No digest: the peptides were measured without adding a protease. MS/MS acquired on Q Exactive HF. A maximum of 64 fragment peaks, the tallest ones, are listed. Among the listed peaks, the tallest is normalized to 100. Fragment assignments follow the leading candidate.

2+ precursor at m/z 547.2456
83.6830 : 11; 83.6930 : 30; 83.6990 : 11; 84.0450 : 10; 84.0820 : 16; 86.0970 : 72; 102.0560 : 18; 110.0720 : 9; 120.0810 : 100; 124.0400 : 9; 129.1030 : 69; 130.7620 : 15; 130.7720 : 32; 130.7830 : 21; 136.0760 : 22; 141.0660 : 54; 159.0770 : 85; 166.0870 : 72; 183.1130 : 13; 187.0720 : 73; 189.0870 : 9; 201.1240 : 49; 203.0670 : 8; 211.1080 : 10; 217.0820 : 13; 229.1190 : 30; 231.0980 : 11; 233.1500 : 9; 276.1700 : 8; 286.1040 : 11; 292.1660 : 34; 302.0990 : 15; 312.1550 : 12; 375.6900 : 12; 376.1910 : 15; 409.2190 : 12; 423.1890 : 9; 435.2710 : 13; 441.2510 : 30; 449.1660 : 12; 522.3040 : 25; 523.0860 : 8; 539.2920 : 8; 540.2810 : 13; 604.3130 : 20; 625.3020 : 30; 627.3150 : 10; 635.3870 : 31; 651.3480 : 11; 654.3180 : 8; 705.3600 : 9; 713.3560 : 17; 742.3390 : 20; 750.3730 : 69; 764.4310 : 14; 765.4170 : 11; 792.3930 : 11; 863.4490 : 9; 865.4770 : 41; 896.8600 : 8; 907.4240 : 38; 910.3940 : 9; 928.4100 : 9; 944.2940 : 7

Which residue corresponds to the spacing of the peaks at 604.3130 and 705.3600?
The observed gap, 101.0470, agrees with the residue mass of threonine (T), 101.0477.

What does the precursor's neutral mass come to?
The neutral mass is 1092.477 Da, from (m/z − 1.00728) × 2.

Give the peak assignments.
166.0870 [y1 +F]; 441.2510 [y3 +KF]; 604.3130 [y4 +Y]; 705.3600 [y5 +T]; 792.3930 [y6 +S]; 907.4240 [y7 +D]; 187.0720 [b2 +GE]; 302.0990 [b3 +D]; 928.4100 [b8]; 910.3940 [b8-H2O]; 159.0770 [a2]; 540.2810 [internal-TYKF]; 84.0450 [E-H2O immonium]; 84.0820 [K-NH3 immonium]; 102.0560 [E immonium]; 120.0810 [F immonium]; 136.0760 [Y immonium]

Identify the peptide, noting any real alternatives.
GEDSTYKFF
Probability correct: 0.99

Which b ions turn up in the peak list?
b2, b3 and b8.

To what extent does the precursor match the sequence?
The theoretical m/z is 547.2455, which gives an error of +0.2 ppm.